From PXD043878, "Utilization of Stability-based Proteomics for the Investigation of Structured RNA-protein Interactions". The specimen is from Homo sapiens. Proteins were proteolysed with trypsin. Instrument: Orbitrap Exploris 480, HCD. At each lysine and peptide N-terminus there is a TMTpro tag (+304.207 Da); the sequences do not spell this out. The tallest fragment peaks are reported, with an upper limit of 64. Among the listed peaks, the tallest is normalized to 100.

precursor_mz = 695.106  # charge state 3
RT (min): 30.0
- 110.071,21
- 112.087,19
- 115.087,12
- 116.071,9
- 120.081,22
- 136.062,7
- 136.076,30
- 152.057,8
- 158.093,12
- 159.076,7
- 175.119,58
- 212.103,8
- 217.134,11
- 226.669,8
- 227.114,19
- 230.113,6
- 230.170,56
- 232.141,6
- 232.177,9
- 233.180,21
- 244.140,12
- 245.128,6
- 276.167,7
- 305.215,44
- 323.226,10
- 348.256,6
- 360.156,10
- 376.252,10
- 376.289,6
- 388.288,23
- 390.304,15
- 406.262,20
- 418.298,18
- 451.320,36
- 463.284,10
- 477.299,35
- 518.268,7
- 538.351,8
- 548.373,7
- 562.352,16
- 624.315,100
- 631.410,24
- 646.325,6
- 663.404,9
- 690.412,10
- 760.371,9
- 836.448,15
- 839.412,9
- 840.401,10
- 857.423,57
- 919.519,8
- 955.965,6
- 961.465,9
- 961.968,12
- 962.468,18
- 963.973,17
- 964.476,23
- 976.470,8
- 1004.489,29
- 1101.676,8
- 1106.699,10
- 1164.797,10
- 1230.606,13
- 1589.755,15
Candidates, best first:
1) ASVQTQPAIKK - high
Modified residues: only the fixed ones
Molecular formula: C75[13C]21H166N18[15N]6O25
Intensity explained: 14%
From protein: BRCA1-associated RING domain protein 1 (BARD1, Q99728)
Protein positions: 161-171
Protein's organism: Homo sapiens
Neutral mass: 2082.296 Da
Peak labels: 305.215 (intact tag), 451.320 (y1), 562.352 (b3), 1164.797 (y5), 690.412 (b4), 376.252 (b1), 463.284 (b2), 919.519 (b6), 348.256 (a1)